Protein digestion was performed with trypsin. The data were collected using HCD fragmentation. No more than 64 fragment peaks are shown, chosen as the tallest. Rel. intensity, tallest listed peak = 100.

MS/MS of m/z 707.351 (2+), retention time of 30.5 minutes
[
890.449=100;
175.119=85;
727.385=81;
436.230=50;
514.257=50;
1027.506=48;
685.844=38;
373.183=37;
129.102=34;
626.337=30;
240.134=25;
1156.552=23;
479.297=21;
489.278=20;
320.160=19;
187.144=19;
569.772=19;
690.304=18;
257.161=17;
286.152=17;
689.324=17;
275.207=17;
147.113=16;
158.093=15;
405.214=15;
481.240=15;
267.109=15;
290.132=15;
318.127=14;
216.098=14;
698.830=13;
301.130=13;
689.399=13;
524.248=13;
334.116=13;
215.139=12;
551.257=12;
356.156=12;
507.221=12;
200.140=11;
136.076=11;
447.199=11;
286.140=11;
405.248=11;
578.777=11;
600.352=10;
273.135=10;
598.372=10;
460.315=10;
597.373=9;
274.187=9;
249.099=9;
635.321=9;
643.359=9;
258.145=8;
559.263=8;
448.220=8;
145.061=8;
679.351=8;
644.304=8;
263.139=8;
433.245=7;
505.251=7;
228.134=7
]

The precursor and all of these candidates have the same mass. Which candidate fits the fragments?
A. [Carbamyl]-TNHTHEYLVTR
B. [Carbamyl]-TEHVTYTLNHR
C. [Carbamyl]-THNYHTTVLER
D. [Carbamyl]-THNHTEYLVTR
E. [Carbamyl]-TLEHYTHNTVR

E, [Carbamyl]-TLEHYTHNTVR.

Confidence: very strong, 99%
Peak annotations:
mz,ion
175.119,y1
274.187,y2
489.278,y4
626.337,y5
727.385,y6
890.449,y7
1027.506,y8
514.257,y8++
1156.552,y9
578.777,y9++
635.321,y10++
145.061,b1
258.145,b2
524.248,b4
158.093,y1-NH3
257.161,y2-NH3
505.251,y8-H2O++
569.772,y9-H2O++
240.134,b2-H2O
698.830,precursor-NH3++
216.098,internal-NT
249.099,internal-EH-H2O
267.109,internal-EH
273.135,internal-HY-CO
301.130,internal-HY
136.076,imm. Y